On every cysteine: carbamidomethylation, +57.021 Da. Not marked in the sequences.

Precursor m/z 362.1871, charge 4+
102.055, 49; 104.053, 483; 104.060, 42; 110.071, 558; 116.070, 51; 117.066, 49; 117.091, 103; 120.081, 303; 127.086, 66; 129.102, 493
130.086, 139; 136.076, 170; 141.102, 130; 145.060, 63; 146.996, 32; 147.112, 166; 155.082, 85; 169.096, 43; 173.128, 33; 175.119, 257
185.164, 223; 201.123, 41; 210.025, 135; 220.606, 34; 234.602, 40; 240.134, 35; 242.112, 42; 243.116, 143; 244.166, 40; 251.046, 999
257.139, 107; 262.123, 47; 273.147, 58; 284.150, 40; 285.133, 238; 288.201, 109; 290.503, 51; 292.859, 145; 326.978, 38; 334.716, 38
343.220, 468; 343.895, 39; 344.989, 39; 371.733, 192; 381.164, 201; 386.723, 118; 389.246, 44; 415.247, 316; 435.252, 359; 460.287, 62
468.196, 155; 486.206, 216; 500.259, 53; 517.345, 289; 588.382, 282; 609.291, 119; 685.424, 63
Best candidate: HFNSMSGPATLRK [very strong, 99%]
Mods: none
Formula: C62H100N20O18S
Intensity explained: 57%
Bond coverage: 8 of 12
From protein: Acyl-coenzyme A thioesterase 9, mitochondrial (ACOT9, Q9Y305)
Position in protein: 421-433
Species: Homo sapiens
Observed mass: 1444.719 Da
Stretches of unproven order: H1-F2, N3-S4, T10-R12
Assignments: 110.071 -> imm. H, 129.102 -> y1-H2O, 104.053 -> imm. M, 343.220 -> y6(2+), 415.247 -> y8(2+), 120.081 -> imm. F, 517.345 -> y4, 588.382 -> y5, 285.133 -> b2, 486.206 -> b4, 381.164 -> b3-H2O, 371.733 -> y7(2+), 147.112 -> y1, 468.196 -> b4-H2O, 130.086 -> y1-NH3, 141.102 -> internal PA-CO, 257.139 -> a2, 155.082 -> internal GP, 127.086 -> internal GP-CO, 145.060 -> internal SG, 117.066 -> internal SG-CO, 169.096 -> internal PA, 242.112 -> internal SGP, 234.602 -> b4-H2O(2+)

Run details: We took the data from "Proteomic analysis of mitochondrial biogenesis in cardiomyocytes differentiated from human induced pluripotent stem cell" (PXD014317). The study's record names Homo sapiens and Mus musculus. Conditions of this sample: material: iPSC-derived cardiomyocytes; time: day 105 of differentiation; extract: mitochondria-enriched protein extract. The proteins underwent trypsin digestion. The experiment used Q Exactive as its mass spectrometer.